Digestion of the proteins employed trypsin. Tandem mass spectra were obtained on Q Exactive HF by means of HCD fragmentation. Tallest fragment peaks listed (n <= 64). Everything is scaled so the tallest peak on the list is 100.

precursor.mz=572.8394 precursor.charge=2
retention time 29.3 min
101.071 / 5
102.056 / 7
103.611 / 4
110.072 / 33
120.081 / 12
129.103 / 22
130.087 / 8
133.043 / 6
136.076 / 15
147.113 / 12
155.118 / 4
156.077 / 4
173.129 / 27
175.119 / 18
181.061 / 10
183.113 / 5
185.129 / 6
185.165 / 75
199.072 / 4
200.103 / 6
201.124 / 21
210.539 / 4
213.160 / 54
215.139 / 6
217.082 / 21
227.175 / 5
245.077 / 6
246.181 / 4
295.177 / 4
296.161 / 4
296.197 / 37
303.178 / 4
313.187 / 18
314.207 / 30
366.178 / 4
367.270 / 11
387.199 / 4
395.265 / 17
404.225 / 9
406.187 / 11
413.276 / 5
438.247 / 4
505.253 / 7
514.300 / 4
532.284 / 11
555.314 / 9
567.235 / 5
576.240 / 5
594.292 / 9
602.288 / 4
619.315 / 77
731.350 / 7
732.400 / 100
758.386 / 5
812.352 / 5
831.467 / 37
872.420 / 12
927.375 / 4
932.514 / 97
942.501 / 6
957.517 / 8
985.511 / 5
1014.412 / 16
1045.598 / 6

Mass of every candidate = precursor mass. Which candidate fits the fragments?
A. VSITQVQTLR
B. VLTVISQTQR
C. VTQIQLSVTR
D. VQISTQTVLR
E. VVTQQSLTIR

B fits best. Matched b and y ions stand at 2 for A, 12 for B, 3 for C, 2 for D and 2 for E.

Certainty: firm, 99%
Peaks accounted for: 101.071 -> imm Q | 173.129 -> int. TV-CO | 175.119 -> y1 | 183.113 -> int. TV-H2O | 185.165 -> a2 | 201.124 -> int. TV | 213.160 -> b2 | 215.139 -> int. LT | 296.197 -> b3-H2O | 303.178 -> y2 | 314.207 -> b3 | 387.199 -> y3-NH3 | 395.265 -> b4-H2O | 404.225 -> y3 | 413.276 -> b4 | 514.300 -> y9-H2O^2 | 532.284 -> y4 | 602.288 -> y5-NH3 | 619.315 -> y5 | 732.400 -> y6 | 831.467 -> y7 | 932.514 -> y8 | 1045.598 -> y9
Another precursor seems to contribute: DEGTYHSDC[+57.0215]FVC[+57.0215]AR (3+, m/z 572.90): 245.077 -> b2 | 406.187 -> y3 | 505.253 -> y4 | 812.352 -> y6 | 927.375 -> y7 | 1014.412 -> y8